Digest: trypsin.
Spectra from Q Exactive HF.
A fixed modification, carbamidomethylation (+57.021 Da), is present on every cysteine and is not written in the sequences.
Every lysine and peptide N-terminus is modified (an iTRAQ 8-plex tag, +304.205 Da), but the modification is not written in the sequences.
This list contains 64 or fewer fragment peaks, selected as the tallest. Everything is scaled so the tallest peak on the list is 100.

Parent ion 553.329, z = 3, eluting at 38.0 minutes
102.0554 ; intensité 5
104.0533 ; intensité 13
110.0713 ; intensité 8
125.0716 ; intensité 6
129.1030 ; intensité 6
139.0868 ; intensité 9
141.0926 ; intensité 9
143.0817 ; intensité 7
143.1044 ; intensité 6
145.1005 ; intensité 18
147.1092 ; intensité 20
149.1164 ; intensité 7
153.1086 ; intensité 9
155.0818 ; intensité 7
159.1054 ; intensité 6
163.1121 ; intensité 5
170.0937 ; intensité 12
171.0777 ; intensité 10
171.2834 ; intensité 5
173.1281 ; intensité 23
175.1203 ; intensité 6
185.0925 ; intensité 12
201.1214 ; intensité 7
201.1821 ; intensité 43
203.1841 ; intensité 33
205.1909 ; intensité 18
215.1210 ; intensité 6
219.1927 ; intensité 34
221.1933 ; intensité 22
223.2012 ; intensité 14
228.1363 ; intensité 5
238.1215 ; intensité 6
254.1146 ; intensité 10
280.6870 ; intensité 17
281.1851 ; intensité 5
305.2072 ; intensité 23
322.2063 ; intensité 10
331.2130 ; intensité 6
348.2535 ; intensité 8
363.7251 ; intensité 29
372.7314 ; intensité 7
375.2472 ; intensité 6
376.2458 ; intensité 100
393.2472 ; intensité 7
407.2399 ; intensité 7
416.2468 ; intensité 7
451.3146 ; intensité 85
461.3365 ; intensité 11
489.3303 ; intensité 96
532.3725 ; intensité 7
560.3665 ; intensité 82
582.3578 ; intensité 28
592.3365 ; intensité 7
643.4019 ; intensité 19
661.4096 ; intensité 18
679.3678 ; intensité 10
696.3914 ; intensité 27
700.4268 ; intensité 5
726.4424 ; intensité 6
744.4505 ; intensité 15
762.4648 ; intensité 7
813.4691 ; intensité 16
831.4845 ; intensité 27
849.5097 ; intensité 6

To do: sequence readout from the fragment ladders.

The precursor's neutral mass is 1656.965 Da, given m/z 553.329 and charge 3+.

In the y series, reading runs from the C-terminus and begins at water plus a proton (19.018):
y1 451.3146: +432.2968 = K(+304.21)
y2 582.3578: +131.0432 = M
y3 696.3914: +114.0336 = N
The whole peptide (MH+) lies 961.58 above the last y ion, matching a gap, left open

Here is the b series, read from the N-terminus and starting from a proton (1.007):
b1 376.2458: +375.2385 = A with the terminal +304.21
b2 489.3303: +113.0845 = L/I
b3 560.3665: +71.0362 = A
b4 661.4096: +101.0431 = T
b5 762.4648: +101.0552 = T
b6 849.5097: +87.0449 = S

b 849.5097 plus y 696.3914 differs from the neutral mass plus two protons by 113.08 = L/I

Match: ALATTSINMK, calculated mass 1656.969 Da. The steps do not tell L from I, so the letters chosen there are not shown by the ladders.

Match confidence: very high, 99%
Assigned peaks: 451.31 -> y(1), 582.36 -> y(2), 696.39 -> y(3), 376.25 -> b(1), 489.33 -> b(2), 560.37 -> b(3), 661.41 -> b(4), 762.46 -> b(5), 849.51 -> b(6), 679.37 -> y(3)-17, 643.40 -> b(4)-18, 744.45 -> b(5)-18, 831.48 -> b(6)-18, 348.25 -> a(1), 461.34 -> a(2), 532.37 -> a(3), 173.13 -> internal SI-28, 201.12 -> internal SI, 104.05 -> Imm-M